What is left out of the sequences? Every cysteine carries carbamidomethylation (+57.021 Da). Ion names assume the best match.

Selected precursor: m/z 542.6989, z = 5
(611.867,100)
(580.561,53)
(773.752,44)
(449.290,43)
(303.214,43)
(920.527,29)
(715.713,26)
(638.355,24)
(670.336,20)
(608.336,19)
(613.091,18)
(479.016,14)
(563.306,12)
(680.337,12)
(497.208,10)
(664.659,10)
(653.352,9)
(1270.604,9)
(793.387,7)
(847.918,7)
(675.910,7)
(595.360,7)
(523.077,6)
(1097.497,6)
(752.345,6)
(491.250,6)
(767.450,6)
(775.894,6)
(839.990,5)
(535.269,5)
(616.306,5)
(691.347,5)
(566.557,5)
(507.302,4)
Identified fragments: 303.214: y2, 449.290: y7^2+, 611.867: y10^2+, 675.910: y11^2+, 839.990: y14^2+, 638.355: y16^3+, 773.752: y20^3+, 616.306: b11^2+, 680.337: b12^2+, 767.450: y6-17
Ranked matches:
  VYKGPDHPHEAQKPLDLPIRDKR	0.90
Formula: C121H193N37O34
Error: +2.6 ppm
Matched intensity: 49%
Bonds covered: 8 of 22
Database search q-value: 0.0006
Organism: Arabidopsis thaliana

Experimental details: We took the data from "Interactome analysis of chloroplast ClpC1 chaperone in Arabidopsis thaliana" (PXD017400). The sample originates from Arabidopsis thaliana. Recorded for this sample: material: rosette leaf, StrepTactin affinity eluate. The enzyme used for digestion was trypsin. Spectra were acquired on Q Exactive.